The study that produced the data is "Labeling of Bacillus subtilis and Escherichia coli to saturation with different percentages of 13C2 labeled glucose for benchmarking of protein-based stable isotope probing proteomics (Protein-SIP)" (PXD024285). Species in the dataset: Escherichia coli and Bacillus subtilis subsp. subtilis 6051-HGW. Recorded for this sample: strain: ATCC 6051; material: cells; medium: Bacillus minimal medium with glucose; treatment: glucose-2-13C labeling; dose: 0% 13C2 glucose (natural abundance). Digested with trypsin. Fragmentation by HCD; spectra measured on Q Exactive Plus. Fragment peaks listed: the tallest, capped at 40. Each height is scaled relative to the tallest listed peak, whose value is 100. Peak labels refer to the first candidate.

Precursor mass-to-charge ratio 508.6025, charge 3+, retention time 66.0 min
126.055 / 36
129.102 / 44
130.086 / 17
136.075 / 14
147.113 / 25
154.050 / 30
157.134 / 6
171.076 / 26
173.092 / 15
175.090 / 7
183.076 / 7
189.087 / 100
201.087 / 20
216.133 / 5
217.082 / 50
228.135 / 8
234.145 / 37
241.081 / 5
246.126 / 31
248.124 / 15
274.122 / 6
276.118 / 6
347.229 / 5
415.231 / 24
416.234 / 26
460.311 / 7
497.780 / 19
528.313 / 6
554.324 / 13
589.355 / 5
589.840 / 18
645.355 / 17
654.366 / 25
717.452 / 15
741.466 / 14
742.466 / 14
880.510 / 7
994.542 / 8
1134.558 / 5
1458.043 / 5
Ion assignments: y1 +K at 147.113, y2 +S at 234.145, y3 +L at 347.229, y4 +I at 460.311, y5 +E at 589.355, y6 +K at 717.452, y7 +Y at 880.510, y8 +N at 994.542, y8²⁺ at 497.780, y9²⁺ +L at 554.324, y10²⁺ +A at 589.840, y11²⁺ +E at 654.366, b2 +SE at 217.082, y1-H2O at 129.102, y1-NH3 at 130.086, y2-H2O at 216.133, y11-H2O²⁺ at 645.355, a2 at 189.087, internal EA-CO at 173.092, internal EA-H2O at 183.076, internal EA at 201.087, internal LN at 228.135, Imm-Y at 136.075
Proposed peptide: SEEALNYKEILSK [0.99]
Chemical formula: C67H110N16O24 | Share of listed intensity explained: 65% | Cleavages seen: 11 of 12 | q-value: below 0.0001 | Protein match: Pyruvate kinase (pyk, P80885) | Protein positions: 335-347 | Organism: Bacillus subtilis | Measured neutral mass: 1522.786 Da | Stretches of unproven order: S1-E2